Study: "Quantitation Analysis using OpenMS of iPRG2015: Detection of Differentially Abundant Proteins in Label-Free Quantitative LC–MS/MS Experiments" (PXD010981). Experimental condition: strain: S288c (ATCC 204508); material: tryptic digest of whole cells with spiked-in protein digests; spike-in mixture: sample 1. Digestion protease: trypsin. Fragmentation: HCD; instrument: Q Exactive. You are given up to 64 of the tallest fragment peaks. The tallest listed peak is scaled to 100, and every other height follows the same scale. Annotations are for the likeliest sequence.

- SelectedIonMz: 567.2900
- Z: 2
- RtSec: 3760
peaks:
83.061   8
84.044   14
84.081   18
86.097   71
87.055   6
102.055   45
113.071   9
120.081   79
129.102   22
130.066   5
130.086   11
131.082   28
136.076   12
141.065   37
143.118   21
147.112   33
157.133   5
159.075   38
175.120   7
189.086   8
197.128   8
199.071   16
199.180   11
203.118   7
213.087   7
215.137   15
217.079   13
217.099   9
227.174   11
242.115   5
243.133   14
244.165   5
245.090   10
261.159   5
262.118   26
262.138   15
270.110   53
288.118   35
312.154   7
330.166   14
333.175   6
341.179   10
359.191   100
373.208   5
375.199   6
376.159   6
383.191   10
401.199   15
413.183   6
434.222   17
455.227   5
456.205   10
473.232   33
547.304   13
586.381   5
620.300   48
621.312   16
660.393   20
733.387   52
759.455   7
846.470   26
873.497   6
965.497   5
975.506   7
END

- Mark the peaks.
  y1	147.112
y2	262.138
y3	359.191
y4	473.232
y5	620.300
y6	733.387
y7	846.470
y8	975.506
b2	159.075
b3	288.118
b4	401.199
y1-H2O	129.102
y1-NH3	130.086
y3-H2O	341.179
y4-H2O	455.227
y4-NH3	456.205
b2-H2O	141.065
b3-H2O	270.110
b4-H2O	383.191
a2	131.082
a4	373.208
internal SE-CO	189.086
internal SE-H2O	199.071
internal LL-CO	199.180
internal PD	213.087
internal EL-CO	215.137
internal SE	217.079
internal LL	227.174
internal EL	243.133
internal LF	261.159
internal SEL-H2O	312.154
internal SEL	330.166
internal LFN	375.199
immonium E-H2O	84.044
immonium K-NH3	84.081
immonium L/I	86.097
immonium N	87.055
immonium E	102.055
immonium F	120.081

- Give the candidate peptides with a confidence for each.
  ASELLFNPDK
Confidence: probable
Other contenders: -
Likely interfering peptide: FNNVLLTADK/2 at m/z 567.81, with b2 262.118, y3 333.175, b3 376.159, y4 434.222, y5 547.304, y6 660.393, y7 759.455, y8 873.497